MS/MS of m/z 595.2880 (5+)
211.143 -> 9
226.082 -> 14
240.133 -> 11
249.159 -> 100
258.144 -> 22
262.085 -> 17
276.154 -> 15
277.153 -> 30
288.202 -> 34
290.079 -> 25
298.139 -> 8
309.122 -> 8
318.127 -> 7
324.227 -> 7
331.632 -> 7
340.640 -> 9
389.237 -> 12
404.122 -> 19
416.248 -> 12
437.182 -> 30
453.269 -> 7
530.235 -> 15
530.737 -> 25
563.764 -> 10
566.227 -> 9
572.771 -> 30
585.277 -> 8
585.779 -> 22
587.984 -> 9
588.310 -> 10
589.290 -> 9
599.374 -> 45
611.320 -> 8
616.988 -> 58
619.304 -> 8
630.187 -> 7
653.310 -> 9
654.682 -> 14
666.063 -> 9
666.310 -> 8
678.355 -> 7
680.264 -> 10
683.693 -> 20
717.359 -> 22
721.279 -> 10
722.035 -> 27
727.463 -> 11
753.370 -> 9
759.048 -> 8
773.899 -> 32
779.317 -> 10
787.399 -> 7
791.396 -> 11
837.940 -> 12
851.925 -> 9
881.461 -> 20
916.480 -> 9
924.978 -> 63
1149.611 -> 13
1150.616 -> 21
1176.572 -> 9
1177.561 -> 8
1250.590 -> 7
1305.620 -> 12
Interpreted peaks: y2 = 276.154, y3 = 389.237, y5 = 599.374, y6 = 727.463, y9 = 1176.572, y10 = 1305.620, y10²⁺ = 653.310, y11²⁺ = 717.359, y12²⁺ = 773.899, y13²⁺ = 837.940, y14²⁺ = 881.461, y15²⁺ = 924.978, y15³⁺ = 616.988, y16³⁺ = 654.682, y17³⁺ = 683.693, y18³⁺ = 722.035, b2 = 277.153, b3 = 437.182, b4 = 566.227, b5 = 680.264, y2-H2O = 258.144, a2 = 249.159, internal PL = 211.143, internal C(cam)E-CO = 262.085, internal C(cam)E = 290.079, internal PLL = 324.227, internal C(cam)EN = 404.122, internal ISSK = 416.248, internal PLLE = 453.269
Sequences that fit: {"YIC(cam)ENQDSISSKLKEC(cam)C(cam)EKPLLEK as its M+1 isotope": "low", "YIC(cam)ENQ(deam)DSISSKLKEC(cam)C(cam)EKPLLEK": "very low", "YIC(cam)EN(deam)QDSISSKLKEC(cam)C(cam)EKPLLEK": "very low"}
Species: Homo sapiens

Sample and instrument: The origin of the sample is Homo sapiens. Sample details: material: urine; method: MStern blot, Q Exactive, 75 min gradient, DDA. The proteins underwent trypsin digestion. The peptide ions were fragmented by HCD.